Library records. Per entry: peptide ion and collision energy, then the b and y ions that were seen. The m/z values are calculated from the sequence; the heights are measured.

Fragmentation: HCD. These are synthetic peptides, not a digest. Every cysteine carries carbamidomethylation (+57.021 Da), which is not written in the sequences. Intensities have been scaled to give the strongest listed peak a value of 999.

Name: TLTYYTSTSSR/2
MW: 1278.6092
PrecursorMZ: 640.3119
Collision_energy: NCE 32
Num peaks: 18
175.119 53 y1+
215.139 579 b2+
262.151 25 y2+
316.187 221 b3+
319.659 3 y6++
349.183 50 y3+
401.190 13 y7++
450.231 81 y4+
479.250 16 b4+
482.722 5 y8++
533.246 5 y9++
537.263 272 y5+
638.310 688 y6+
642.313 9 b5+
801.374 999 y7+
964.437 553 y8+
1065.485 871 y9+
1178.569 7 y10+

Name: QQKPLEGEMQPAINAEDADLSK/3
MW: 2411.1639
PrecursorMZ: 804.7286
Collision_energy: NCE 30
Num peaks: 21
147.113 206 y1+
234.145 230 y2+
257.124 157 b2+
347.229 142 y3+
455.735 76 b8++
462.256 110 y4+
521.255 252 b9++
533.293 180 y5+
585.285 121 b10++
622.312 610 y12++
648.320 100 y6+
669.330 102 b12++
777.362 363 y7+
848.400 348 y8+
910.463 167 b8+
962.443 707 y9+
1041.503 217 b9+
1075.527 370 y10+
1146.564 177 y11+
1169.562 214 b10+
1243.616 999 y12+

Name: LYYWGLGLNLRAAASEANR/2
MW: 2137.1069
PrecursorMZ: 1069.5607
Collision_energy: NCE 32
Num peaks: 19
175.119 876 y1+
277.155 999 b2+
360.199 896 y3+
440.218 470 b3+
576.274 143 y5+
626.297 124 b4+
647.311 220 y6+
671.863 142 y13++
683.319 496 b5+
718.348 211 y7+
789.385 576 y8+
796.403 143 b6+
849.955 235 y16++
931.487 267 y17++
1013.019 128 y18++
1349.736 243 b11+
1562.848 129 b14+
1778.922 303 b16+
1964.002 160 b18+

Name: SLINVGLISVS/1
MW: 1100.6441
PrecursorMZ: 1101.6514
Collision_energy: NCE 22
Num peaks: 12
428.250 43 b4+
518.318 23 y5+
527.319 201 b5+
575.340 78 y6+
584.340 124 b6+
674.408 54 y7+
697.424 582 b7+
788.451 100 y8+
810.508 999 b8+
897.540 290 b9+
901.535 46 y9+
996.609 329 b10+

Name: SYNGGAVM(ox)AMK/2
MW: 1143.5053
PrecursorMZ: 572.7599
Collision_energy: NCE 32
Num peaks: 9
147.113 344 y1+
251.103 480 b2+
349.190 159 y3+
496.226 168 y4+
595.294 288 y5+
666.331 105 y6+
723.353 214 y7+
780.374 708 y8+
894.417 999 y9+

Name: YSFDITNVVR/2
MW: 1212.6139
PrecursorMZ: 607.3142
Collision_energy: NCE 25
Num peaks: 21
175.119 118 y1+
251.103 616 b2+
274.187 121 y2+
351.219 22 y6++
373.256 53 y3+
398.171 21 b3+
408.732 4 y7++
482.267 301 y8++
487.299 210 y4+
513.198 295 b4+
525.783 37 y9++
588.346 999 y5+
626.282 87 b5+
701.430 464 y6+
727.330 19 b6+
816.457 754 y7+
841.373 11 b7+
940.441 24 b8+
963.526 875 y8+
1039.510 12 b9+
1050.558 395 y9+

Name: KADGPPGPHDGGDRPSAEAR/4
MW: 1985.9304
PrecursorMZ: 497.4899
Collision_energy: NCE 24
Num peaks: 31
175.119 13 y1+
200.139 52 b2+
246.156 204 y2+
315.166 84 b3+
315.664 15 y6++
372.188 14 b4+
393.714 64 y7++
429.217 96 b9++
453.213 81 b14+++
455.548 103 y13+++
469.241 25 b5+
474.555 12 y14+++
486.730 91 b10++
506.906 48 y15+++
508.249 188 y10++
539.257 215 y16+++
558.264 565 y17+++
565.763 302 y11++
581.268 263 b18+++
596.607 681 y18+++
601.265 30 b13++
604.947 15 b19+++
620.286 999 y19+++
623.315 89 b7+
630.321 53 y6+
634.292 91 y12++
679.316 15 b14++
682.819 100 y13++
711.329 106 y14++
720.367 16 b8+
759.856 224 y15++

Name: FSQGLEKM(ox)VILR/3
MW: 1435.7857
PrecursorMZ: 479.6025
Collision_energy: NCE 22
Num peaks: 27
175.119 21 y1+
201.147 7 y3++
235.108 260 b2+
250.681 7 y4++
288.203 60 y2+
324.199 45 y5++
363.166 27 b3+
388.247 72 y6++
395.708 6 b7++
401.287 156 y3+
420.188 8 b4+
452.768 73 y7++
469.226 58 b8++
500.355 99 y4+
509.310 63 y8++
518.760 48 b9++
533.272 19 b5+
537.821 711 y9++
575.302 8 b10++
601.850 765 y10++
645.366 999 y11++
647.391 33 y5+
662.314 39 b6+
775.486 13 y6+
790.409 30 b7+
937.445 14 b8+
1036.513 6 b9+

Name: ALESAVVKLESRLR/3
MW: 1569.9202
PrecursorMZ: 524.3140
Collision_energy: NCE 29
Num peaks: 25
175.119 18 y1+
185.128 290 b2+
266.172 52 y4++
288.203 4 y2+
314.171 36 b3+
330.693 3 y5++
387.235 8 y6++
401.203 10 b4+
451.283 24 y7++
456.282 1 b9++
472.240 7 b5+
500.817 73 y8++
531.336 9 y4+
550.351 120 y9++
571.309 4 b6+
585.870 120 y10++
629.385 488 y11++
660.379 3 y5+
670.377 1 b7+
693.907 999 y12++
698.912 2 b13++
750.449 53 y13++
773.463 2 y6+
901.558 2 y7+
1040.599 4 b10+

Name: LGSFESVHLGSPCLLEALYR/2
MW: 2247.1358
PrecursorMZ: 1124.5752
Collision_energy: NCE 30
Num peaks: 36
171.113 15 b2+
175.119 114 y1+
258.145 40 b3+
338.182 60 y2+
451.266 43 y3+
522.303 168 y4+
534.256 51 b5+
621.288 50 b6+
651.346 80 y5+
720.356 54 b7+
764.430 62 y6+
764.901 283 y13++
814.435 38 y14++
857.415 451 b8+
857.951 88 y15++
877.514 34 y7+
922.472 51 y16++
970.499 402 b9+
996.006 42 y17++
1027.521 126 b10+
1037.519 22 b19++
1037.545 22 y8+
1039.522 63 y18++
1068.033 26 y19++
1114.553 153 b11+
1134.598 446 y9+
1221.630 148 y10+
1278.651 999 y11+
1371.636 17 b13+
1391.735 448 y12+
1484.720 25 b14+
1528.794 433 y13+
1597.804 27 b15+
1627.862 40 y14+
1714.895 47 y15+
1726.847 23 b16+

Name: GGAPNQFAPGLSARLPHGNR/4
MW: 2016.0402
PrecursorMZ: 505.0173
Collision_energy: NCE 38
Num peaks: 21
115.050 42 b2+
175.119 98 y1+
186.087 46 b3+
283.140 36 b4+
336.521 45 y9+++
346.183 49 y3+
425.574 303 y12+++
460.762 80 y8++
483.242 27 y4+
504.278 389 y9++
525.242 33 b6+
560.820 143 y10++
580.295 113 y5+
589.331 641 y11++
637.857 999 y12++
654.013 25 y19+++
673.376 270 y13++
693.379 40 y6+
746.910 141 y14++
810.940 71 y15++
867.961 46 y16++